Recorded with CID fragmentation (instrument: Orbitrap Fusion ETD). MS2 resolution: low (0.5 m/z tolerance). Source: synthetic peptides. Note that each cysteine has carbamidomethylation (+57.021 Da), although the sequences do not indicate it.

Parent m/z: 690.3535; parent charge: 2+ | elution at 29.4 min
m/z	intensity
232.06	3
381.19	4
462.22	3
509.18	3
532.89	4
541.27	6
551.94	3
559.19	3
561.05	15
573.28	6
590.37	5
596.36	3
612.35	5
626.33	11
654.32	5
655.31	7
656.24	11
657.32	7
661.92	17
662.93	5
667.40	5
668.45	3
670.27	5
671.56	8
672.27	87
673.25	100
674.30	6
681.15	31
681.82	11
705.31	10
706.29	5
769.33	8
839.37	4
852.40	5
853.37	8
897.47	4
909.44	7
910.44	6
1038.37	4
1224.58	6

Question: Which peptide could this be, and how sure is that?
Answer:
  AYTFKVEASNLH (0.99)

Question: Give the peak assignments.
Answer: 541.27 (y5) | 573.28 (y10(2+)) | 670.27 (y6) | 681.15 (precursor-H2O(2+)) | 769.33 (y7) | 839.37 (b7) | 897.47 (y8) | 910.44 (b8) | 1224.58 (b11)

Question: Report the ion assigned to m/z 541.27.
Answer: The m/z 541.27 peak is y5, meaning the last 5 residues (ASNLH), charge 1+.

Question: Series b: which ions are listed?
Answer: b7, b8 and b11.

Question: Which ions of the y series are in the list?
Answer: y5, y6, y7, y8 and y10.